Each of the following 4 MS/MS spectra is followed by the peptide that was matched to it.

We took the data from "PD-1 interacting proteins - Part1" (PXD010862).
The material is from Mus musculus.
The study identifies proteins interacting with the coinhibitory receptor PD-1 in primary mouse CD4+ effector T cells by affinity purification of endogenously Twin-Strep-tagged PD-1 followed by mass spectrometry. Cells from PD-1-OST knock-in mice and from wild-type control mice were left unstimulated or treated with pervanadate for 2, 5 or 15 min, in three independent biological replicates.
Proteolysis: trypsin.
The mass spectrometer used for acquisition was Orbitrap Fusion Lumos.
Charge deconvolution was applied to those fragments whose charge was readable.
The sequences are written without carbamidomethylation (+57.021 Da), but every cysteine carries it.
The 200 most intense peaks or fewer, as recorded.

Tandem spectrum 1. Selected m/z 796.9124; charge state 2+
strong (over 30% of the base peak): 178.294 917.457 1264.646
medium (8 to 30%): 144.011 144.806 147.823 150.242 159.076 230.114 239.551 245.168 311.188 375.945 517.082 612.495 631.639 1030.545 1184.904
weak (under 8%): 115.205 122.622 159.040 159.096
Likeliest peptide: SAAVSFIPFMTFFK, probability 90%
Calculated mass: 1591.8109 Da
Explained intensity: 55%
Order not shown by the fragments: S1-A2, S5-F6, P8-K14
Labelled peaks: 159.076 (b2) | 230.114 (b3) | 917.457 (y7) | 1030.545 (y8) | 1264.646 (y10)

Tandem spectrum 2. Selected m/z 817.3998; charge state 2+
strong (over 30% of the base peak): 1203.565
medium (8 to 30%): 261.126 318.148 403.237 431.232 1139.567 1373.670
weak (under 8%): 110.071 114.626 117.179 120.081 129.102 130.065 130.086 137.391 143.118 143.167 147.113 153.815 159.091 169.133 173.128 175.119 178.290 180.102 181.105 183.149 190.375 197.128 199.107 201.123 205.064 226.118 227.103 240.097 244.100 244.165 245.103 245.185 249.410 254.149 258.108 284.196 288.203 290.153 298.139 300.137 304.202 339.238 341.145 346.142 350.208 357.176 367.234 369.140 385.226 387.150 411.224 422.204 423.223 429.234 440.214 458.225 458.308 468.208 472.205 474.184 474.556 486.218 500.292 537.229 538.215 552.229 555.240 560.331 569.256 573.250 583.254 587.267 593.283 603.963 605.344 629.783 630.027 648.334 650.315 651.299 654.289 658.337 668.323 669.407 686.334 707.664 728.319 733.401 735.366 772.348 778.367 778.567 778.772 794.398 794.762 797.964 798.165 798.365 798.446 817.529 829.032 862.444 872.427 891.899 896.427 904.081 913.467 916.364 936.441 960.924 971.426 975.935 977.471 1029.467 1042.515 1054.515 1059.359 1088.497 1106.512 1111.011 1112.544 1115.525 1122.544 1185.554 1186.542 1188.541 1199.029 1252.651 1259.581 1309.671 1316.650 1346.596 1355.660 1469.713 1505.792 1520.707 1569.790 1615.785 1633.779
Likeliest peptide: IM(+15.99)GIPEDEQM(+15.99)GLLR, probability 90%
Calculated mass: 1632.7851 Da
Explained intensity: 86%
Order not shown by the fragments: G11-L12
Labelled peaks: 175.119 (y1) | 197.128 (b2-CH4SO) | 199.107 (internal PE-CO) | 205.064 (internal M(+15.99)G) | 227.103 (internal PE) | 240.097 (internal EQ-H2O) | 254.149 (b3-CH4SO) | 258.108 (internal EQ) | 261.126 (b2) | 284.196 (internal GLL) | 288.203 (y2) | 290.153 (a3) | 300.137 (b3-H2O) | 318.148 (b3) | 367.234 (b4-CH4SO) | 403.237 (a4) | 431.232 (b4) | 458.308 (y4) | 593.283 (y10-H2O²⁺) | 605.344 (y5) | 650.315 (y11-NH3²⁺) | 669.407 (y6-CH4SO) | 733.401 (y6) | 772.348 (b7) | 798.446 (y7-CH4SO) | 862.444 (y7) | 913.467 (y8-CH4SO) | 977.471 (y8) | 1042.515 (y9-CH4SO) | 1088.497 (y9-H2O) | 1106.512 (y9) | 1139.567 (y10-CH4SO) | 1185.554 (y10-H2O) | 1186.542 (y10-NH3) | 1203.565 (y10) | 1252.651 (y11-CH4SO) | 1309.671 (y12-CH4SO) | 1316.650 (y11) | 1346.596 (b12) | 1355.660 (y12-H2O) | 1373.670 (y12) | 1520.707 (y13) | 1633.779 (p)

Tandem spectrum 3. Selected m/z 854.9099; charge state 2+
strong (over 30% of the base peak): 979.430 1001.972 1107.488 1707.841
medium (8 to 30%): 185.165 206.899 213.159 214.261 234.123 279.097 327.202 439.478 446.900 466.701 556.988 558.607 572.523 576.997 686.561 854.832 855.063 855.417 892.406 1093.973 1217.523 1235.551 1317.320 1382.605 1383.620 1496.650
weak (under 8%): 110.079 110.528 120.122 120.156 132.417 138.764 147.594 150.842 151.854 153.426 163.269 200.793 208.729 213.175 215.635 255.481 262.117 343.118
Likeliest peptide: LVNFQQSENTSANEK, probability 90%
Calculated mass: 1707.8064 Da
Explained intensity: 43%
Order not shown by the fragments: L1-V2, E8-K15
Labelled peaks: 185.165 (a2) | 213.159 (b2) | 234.123 (internal NF-CO) | 262.117 (internal NF) | 327.202 (b3) | 892.406 (y8) | 979.430 (y9) | 1107.488 (y10) | 1217.523 (y11-H2O) | 1235.551 (y11) | 1382.605 (y12) | 1383.620 (y12 isotope) | 1496.650 (y13)

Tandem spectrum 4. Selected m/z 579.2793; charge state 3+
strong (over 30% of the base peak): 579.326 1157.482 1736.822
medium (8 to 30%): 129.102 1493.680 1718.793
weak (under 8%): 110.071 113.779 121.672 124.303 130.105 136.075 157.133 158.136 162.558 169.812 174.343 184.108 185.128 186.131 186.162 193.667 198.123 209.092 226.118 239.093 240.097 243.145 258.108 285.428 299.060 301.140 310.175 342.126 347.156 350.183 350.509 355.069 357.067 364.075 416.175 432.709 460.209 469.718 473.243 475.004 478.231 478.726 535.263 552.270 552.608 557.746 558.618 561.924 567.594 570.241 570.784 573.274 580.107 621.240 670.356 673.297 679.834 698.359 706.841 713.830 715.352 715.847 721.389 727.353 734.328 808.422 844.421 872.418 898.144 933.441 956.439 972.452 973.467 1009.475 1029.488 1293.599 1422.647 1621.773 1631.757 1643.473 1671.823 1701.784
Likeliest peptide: NKAEFHHSIM(+15.99)SQYK, probability 90%
Calculated mass: 1734.8148 Da
Explained intensity: 19%
Order not shown by the fragments: F5-H6, S8-Q12, Y13-K14
Labelled peaks: 110.071 (Imm-H) | 129.102 (y1-H2O) | 130.105 (y1-H2O isotope) | 136.075 (Imm-Y) | 226.118 (b2-NH3) | 243.145 (b2) | 310.175 (y2) | 432.709 (b7²⁺) | 573.274 (p-H2O³⁺) | 713.830 (b12²⁺) | 721.389 (y6-CH4SO) | 727.353 (b6) | 808.422 (y7-CH4SO) | 872.418 (y7) | 933.441 (b8-H2O) | 1009.475 (y8) | 1293.599 (y10) | 1422.647 (y11) | 1493.680 (y12) | 1621.773 (y13)